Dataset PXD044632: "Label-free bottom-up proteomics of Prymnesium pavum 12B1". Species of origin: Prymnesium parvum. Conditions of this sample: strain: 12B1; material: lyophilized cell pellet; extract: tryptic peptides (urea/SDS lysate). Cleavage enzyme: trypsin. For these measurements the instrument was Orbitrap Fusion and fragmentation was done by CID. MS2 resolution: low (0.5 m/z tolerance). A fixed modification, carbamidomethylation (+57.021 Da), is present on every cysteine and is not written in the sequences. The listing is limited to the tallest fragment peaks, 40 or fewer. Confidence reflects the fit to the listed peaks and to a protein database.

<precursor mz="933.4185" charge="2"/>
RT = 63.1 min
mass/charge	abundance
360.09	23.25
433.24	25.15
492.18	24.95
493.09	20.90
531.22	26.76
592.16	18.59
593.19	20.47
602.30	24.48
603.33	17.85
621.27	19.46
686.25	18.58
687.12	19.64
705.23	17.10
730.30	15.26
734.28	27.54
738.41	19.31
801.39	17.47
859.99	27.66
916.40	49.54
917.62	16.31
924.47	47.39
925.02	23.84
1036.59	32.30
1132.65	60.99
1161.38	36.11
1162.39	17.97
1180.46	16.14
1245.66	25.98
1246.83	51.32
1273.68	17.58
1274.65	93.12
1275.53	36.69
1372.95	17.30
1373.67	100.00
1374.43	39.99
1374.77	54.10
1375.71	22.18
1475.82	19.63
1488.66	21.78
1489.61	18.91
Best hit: LYRPAEADSELETGGEE
Estimated confidence: 0.99
Modified residues: none
Error: -5.5 ppm
Matched intensity: 32%
Protein: Uncharacterized protein (AB1Y20_010253, A0AB34K7T9)
Residues: 270-286
Organism: Prymnesium parvum
Precursor neutral mass: 1864.822 Da
Order not shown by the fragments: L1-R3, P4-E6, S9-E10, G14-E16
Explained peaks:
| m/z | ion |
|---|---|
| 433.24 | b3 |
| 492.18 | y5 |
| 621.27 | y6 |
| 730.30 | b6 |
| 734.28 | y7 |
| 738.41 | b13++ |
| 801.39 | b7 |
| 859.99 | b16++ |
| 916.40 | b8 |
| 924.47 | p-H2O++ |
| 1132.65 | b10 |
| 1245.66 | b11 |
| 1475.82 | b13 |